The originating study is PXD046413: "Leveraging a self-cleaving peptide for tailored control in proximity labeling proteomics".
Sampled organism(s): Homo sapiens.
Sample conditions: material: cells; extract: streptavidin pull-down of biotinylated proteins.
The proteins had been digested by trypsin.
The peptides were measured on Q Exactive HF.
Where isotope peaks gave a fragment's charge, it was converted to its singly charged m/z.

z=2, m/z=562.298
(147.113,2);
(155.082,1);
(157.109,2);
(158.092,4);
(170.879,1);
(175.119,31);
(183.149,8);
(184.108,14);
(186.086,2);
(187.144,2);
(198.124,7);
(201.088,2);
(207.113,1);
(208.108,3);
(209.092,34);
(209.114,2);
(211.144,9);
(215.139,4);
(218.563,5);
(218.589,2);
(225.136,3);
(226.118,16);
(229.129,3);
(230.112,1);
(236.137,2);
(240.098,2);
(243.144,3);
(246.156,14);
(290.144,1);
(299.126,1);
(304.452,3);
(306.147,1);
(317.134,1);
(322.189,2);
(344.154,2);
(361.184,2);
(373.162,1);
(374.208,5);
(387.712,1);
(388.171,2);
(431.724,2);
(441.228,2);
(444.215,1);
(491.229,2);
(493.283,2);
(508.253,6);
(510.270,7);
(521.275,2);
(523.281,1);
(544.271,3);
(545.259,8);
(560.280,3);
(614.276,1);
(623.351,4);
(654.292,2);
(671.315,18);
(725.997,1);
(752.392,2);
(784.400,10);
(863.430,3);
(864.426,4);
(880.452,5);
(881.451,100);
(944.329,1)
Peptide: NKPLYFADR - high
Formula: C52H78N14O14 | Calculated mass: 1122.5822 Da | Backbone bonds with an ion: 7 of 8 | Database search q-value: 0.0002 | Organism: Homo sapiens | Precursor neutral mass: 1122.581 Da | Termini: one end was not made by the enzyme
Identified fragments: y1-18 (157.109), y1-17 (158.092), y1 (175.119), internal-PL-28 (183.149), internal-PL (211.144), b2-18 (225.136), b2-17 (226.118), b2 (243.144), y2 (290.144), b3-18 (322.189), y3-17 (344.154), y3 (361.184), internal-PLY (374.208), y7^2 (441.228), y4-17 (491.229), y4 (508.253), internal-PLYF (521.275), y5-17 (654.292), y5 (671.315), y6 (784.400), y7-18 (863.430), y7-17 (864.426), y7 (881.451)